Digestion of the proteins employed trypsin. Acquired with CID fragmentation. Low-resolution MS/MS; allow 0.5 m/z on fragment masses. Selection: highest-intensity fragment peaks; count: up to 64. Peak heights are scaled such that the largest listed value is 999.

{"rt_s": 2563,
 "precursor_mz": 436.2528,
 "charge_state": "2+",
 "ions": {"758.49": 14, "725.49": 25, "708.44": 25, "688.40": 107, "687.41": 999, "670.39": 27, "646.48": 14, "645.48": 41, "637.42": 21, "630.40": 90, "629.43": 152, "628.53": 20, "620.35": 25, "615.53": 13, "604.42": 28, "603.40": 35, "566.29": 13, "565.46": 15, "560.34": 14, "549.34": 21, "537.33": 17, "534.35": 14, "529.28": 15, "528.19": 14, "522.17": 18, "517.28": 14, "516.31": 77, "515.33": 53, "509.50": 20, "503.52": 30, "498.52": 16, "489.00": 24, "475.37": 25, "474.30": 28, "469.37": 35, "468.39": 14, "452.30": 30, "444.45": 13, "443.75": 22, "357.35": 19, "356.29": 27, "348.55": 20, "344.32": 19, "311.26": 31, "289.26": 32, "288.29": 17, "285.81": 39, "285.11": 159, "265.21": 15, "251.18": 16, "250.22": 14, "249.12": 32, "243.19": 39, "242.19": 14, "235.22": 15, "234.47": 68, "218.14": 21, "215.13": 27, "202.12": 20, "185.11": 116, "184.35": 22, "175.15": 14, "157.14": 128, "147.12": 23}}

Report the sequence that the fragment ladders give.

The precursor ion at m/z 436.2528 carries charge 2+, so its neutral mass is 870.491 Da.

The y-ion series, read from the C-terminus, with a start of 19.018 (water plus a proton):
y1 147.12: +128.10 = K/Q
y2 218.14: +71.02 = A
y3 289.26: +71.12 = A
y5 516.31: +227.05 = a mass that would fit A + R, or K/Q + V, or L/I + N
y6 630.40: +114.09 = N
y7 687.41: +57.01 = G
The last y ion falls 184.09 short of MH+, which corresponds to a mass that would fit A + L/I, or P + S

Reading from the N-terminal end, the b series starts at a proton (1.007):
b2 185.11: +184.10 = a mass that would fit A + L/I, or P + S
b4 356.29: +171.18 = a mass that would fit G + N
b5 469.37: +113.08 = L/I
b ion 725.49: +256.12 = perhaps K/Q + K/Q
How far from the last b ion to MH+ minus water? 128.00 = K/Q

b 469.37 plus y 289.26 differs from the neutral mass plus two protons by 113.88 = N

So far the sequence reads <184.10>GNLNAA(K/Q), with masses in place of the unread parts. I and L are not distinguished.

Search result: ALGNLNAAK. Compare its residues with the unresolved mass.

AL accounts for the 184.10 gap (calc. 184.121).
Calculated mass 870.492 Da; observed 870.491 Da.

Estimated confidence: 0.99
Peaks accounted for:
ion	m/z
y(1)	147.12
y(2)	218.14
y(3)	289.26
y(5)	516.31
y(6)	630.40
y(7)	687.41
b(2)	185.11
b(4)	356.29
b(5)	469.37
b(8)	725.49
y(7)-17	670.39
b(5)-17	452.30
b(7)-17	637.42
b(8)-17	708.44
a(2)	157.14
y(5) 13C	517.28
y(7) 13C	688.40